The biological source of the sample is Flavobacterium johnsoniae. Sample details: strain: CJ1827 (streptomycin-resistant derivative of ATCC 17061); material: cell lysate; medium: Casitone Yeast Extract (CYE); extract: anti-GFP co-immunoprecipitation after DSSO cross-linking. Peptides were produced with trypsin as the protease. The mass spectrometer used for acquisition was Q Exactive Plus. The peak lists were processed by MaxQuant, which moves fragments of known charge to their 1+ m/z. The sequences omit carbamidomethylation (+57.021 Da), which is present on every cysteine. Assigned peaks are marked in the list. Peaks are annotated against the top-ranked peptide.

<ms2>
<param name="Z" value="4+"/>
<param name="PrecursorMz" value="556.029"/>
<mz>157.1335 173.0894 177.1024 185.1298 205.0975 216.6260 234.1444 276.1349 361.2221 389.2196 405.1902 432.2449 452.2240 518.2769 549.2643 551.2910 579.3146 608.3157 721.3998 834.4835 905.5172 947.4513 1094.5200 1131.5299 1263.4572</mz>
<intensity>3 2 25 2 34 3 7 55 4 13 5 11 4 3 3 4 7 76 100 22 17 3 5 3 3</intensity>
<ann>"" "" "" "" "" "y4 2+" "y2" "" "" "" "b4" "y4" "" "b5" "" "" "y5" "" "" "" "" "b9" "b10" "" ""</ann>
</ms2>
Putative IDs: {"LN(-nh3)GHLKADDFFGTDKFPTSK": 0.35}